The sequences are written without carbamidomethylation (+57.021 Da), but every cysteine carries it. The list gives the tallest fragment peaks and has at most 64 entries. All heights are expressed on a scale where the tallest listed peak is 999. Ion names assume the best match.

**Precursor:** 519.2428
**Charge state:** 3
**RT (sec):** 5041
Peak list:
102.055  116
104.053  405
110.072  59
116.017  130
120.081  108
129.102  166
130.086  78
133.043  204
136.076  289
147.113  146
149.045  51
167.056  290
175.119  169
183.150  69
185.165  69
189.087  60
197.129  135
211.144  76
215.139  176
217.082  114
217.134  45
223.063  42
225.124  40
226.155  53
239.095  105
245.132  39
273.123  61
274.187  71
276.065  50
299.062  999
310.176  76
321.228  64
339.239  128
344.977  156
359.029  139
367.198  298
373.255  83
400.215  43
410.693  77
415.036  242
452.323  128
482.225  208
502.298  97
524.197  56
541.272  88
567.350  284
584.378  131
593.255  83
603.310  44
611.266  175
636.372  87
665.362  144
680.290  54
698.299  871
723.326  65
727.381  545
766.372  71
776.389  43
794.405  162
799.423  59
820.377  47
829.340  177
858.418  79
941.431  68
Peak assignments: 698.299 y6, 727.381 b6, 104.053 imm(M), 367.198 y3, 136.076 imm(Y), 567.350 b5, 482.225 y4, 133.043 imm(C(cam)), 829.340 y7, 611.266 y5, 129.102 y1-H2O, 147.113 y1, 452.323 b4, 339.239 b3, 102.055 imm(E), 217.082 int. SE, 593.255 y5-H2O, 858.418 b7, 130.086 y1-NH3, 211.144 int. PI, 310.176 y2, 183.150 int. PI-CO, 321.228 b3-H2O, 189.087 int. SE-CO, 680.290 y6-H2O, 226.155 b2, 276.065 int. DC
Possible identities:
#1 KPIIDCMSEDGYK (0.99)
PTMs: only the fixed ones
Elemental formula: C66H106N16O23S2
Monoisotopic mass: 1554.7058 Da
Protein's organism: Homo sapiens
Observed mass: 1554.707 Da

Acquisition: Organism(s): Homo sapiens. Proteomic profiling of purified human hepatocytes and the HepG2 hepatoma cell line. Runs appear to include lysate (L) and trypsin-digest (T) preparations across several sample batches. Conditions of this sample: method: Q Exactive, LC-MS/MS. Enzyme used for proteolysis: trypsin. Fragmentation by HCD.